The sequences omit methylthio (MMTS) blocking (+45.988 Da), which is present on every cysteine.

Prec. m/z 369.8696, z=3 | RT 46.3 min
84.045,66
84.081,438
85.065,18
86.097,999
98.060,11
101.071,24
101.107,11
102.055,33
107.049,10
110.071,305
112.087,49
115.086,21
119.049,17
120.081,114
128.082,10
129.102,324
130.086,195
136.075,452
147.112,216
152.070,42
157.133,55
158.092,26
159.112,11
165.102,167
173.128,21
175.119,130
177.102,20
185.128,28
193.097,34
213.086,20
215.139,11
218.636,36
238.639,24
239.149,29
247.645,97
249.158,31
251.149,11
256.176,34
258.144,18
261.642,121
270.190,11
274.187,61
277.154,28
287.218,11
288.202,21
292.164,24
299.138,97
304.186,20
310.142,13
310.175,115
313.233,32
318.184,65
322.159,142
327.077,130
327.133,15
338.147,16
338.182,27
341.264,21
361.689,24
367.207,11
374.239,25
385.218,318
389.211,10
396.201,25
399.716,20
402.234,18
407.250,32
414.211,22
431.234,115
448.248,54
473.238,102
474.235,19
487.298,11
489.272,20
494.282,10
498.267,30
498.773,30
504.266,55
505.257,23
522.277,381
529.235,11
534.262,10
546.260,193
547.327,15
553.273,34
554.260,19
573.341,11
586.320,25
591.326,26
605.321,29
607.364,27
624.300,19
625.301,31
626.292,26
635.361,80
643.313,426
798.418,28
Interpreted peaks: 84.081 imm. K-NH3 | 86.097 imm. L/I | 101.107 imm. K | 110.071 imm. H | 112.087 imm. R-NH3 | 129.102 y1-H2O | 130.086 y1-NH3 | 136.075 imm. Y | 147.112 y1 | 249.158 int IY-CO | 251.149 int HI | 261.642 b4++ | 270.190 b2 | 277.154 int IY | 292.164 y2-H2O | 299.138 int YY-CO | 310.175 y2 | 318.184 b5++ | 327.133 int YY | 367.207 b3-H2O | 385.218 b3 | 399.716 b6++ | 414.211 int HIY | 473.238 y3 | 494.282 a4 | 504.266 b4-H2O | 522.277 b4 | 529.235 int DHIY | 586.320 y4 | 607.364 a5 | 635.361 b5 | 798.418 b6
Top candidate: RLDHIYYK (99%)
Modifications: none; Elemental formula: C52H78N14O13; Error: -0.3 ppm; Explained intensity: 61%; Bond coverage: 6 of 7; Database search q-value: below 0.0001; Protein match: Eukaryotic translation initiation factor 3 subunit C (NIP1, P32497); Species: Saccharomyces cerevisiae; Order not fixed by the main ion series: R1-L2

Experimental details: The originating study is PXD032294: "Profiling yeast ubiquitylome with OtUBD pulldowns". The biological source of the sample is Saccharomyces cerevisiae. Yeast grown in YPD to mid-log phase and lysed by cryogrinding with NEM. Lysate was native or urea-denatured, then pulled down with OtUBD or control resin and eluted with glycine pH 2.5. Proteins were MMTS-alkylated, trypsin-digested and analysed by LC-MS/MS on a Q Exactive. Experimental condition: material: whole cell lysate, affinity pulldown eluate; medium: YPD; time: mid-exponential phase. Proteins were cut into peptides with trypsin. Instrument of acquisition: Q Exactive.